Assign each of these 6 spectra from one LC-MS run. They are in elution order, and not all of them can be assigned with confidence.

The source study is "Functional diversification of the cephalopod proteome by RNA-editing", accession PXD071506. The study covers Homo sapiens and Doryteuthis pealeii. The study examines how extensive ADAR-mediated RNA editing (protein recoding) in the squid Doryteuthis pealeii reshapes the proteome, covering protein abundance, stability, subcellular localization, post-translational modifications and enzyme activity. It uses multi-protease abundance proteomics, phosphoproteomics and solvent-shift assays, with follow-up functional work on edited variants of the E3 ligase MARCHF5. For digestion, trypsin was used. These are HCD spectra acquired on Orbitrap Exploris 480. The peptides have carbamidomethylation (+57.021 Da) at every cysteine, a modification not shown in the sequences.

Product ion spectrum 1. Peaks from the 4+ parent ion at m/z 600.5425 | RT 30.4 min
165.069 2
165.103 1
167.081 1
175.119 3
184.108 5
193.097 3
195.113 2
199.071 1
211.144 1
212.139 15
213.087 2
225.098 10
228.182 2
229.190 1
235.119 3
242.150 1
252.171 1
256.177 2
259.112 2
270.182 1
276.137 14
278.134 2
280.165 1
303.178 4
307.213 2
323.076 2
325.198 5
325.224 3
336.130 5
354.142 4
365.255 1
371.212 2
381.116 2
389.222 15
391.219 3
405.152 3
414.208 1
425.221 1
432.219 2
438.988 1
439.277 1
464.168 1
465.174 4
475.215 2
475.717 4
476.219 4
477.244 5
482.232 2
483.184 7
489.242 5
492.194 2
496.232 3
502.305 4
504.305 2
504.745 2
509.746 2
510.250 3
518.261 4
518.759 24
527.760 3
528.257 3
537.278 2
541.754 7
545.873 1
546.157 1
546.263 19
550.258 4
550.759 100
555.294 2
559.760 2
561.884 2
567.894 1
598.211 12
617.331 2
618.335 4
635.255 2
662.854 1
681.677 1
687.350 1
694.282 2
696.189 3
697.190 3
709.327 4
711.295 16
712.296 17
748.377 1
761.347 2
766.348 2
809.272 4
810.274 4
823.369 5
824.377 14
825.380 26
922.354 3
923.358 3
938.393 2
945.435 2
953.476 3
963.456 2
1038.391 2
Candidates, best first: no peptide assigned

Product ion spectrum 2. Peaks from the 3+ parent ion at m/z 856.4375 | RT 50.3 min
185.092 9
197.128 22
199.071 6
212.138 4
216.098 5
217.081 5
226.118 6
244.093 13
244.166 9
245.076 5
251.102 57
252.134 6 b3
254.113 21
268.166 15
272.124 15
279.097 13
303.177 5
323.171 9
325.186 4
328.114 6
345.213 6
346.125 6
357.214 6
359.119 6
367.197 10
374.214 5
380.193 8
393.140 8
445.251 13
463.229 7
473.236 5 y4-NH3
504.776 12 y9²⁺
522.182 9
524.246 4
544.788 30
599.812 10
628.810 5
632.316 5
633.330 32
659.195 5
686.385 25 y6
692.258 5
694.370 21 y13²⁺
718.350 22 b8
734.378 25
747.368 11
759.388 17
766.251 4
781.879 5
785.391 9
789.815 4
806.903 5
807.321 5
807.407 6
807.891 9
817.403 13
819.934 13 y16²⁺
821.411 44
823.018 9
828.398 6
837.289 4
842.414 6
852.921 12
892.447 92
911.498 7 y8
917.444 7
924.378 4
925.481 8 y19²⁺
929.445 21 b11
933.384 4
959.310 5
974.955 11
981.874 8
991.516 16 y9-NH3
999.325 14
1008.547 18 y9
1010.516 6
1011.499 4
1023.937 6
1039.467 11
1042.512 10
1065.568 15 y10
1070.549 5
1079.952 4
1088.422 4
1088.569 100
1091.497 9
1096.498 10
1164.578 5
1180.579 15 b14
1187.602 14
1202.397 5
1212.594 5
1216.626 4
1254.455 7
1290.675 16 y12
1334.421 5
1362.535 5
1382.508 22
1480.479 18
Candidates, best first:
* GPPSGPPQPGGPPGPPQGPPQPVQQSK, probable
Specificity: one end was not made by the enzyme

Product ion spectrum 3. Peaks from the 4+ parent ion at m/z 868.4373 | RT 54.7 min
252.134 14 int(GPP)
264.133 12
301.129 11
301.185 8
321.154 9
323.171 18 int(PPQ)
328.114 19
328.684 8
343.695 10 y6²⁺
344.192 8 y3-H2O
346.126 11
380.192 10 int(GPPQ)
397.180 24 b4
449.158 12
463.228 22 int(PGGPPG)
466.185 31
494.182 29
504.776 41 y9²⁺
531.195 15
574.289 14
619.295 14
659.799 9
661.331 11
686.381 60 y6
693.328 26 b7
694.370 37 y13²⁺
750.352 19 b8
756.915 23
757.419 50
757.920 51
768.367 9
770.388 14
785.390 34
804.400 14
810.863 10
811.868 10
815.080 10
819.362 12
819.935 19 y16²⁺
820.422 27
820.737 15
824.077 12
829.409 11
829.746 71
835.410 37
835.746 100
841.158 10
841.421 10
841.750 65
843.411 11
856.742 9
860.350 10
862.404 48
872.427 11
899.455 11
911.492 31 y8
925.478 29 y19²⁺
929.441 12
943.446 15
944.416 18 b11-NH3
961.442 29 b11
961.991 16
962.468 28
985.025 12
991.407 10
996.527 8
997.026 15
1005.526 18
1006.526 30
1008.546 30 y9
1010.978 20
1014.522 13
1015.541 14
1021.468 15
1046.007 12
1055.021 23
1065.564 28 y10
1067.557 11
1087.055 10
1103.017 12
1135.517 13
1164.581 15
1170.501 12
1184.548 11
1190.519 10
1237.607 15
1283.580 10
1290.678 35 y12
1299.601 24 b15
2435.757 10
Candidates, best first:
* GPQNPQAGPGGPPSGPPQPGGPPGPPQGPPQPVQQSK, probable
Specificity: one end was not made by the enzyme

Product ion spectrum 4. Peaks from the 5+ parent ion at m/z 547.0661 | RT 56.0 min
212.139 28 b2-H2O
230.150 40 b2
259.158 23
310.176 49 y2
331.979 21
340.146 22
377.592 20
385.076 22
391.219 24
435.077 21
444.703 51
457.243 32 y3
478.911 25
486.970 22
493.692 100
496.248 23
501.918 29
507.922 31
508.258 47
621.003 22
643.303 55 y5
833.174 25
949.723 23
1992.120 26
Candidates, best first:
* TKPIWTRNPDDITQEEYGEFYK via the M+1 peak, possible

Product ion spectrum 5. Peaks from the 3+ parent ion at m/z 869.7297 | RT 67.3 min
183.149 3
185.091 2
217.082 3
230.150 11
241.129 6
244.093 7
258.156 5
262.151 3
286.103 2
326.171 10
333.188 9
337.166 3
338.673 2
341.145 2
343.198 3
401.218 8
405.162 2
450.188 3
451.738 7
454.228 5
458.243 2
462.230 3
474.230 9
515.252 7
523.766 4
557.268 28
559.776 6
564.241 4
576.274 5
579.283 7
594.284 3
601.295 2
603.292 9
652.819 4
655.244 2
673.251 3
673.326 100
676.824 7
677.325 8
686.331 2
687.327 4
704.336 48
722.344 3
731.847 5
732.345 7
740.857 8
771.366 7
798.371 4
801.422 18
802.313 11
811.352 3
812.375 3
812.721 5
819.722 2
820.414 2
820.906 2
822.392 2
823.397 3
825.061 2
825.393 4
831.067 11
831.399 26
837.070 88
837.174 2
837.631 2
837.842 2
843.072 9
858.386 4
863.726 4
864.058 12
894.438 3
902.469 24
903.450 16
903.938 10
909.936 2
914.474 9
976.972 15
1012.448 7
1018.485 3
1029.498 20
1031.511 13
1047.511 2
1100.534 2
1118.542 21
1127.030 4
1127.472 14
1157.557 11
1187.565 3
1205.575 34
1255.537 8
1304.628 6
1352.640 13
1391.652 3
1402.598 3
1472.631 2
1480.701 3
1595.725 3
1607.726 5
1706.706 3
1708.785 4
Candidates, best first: no confident match

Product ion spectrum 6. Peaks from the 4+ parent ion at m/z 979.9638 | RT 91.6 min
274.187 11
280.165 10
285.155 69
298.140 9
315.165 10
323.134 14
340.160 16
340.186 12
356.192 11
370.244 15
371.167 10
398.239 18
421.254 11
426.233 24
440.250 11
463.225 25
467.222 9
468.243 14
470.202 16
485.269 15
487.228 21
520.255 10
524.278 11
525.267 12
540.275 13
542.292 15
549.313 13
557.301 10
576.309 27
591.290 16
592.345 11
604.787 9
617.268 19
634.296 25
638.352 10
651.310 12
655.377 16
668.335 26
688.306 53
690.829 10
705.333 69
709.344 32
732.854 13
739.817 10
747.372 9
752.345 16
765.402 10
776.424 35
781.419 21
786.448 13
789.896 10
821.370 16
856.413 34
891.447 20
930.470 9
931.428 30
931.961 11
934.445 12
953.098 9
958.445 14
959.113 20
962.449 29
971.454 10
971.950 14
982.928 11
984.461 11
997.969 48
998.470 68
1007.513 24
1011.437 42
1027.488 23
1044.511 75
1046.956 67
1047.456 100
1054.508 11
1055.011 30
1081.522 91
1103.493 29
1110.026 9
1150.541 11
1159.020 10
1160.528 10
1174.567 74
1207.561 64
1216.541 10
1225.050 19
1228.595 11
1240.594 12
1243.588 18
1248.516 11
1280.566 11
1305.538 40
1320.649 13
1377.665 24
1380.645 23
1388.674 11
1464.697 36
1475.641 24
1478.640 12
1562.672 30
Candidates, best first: not identified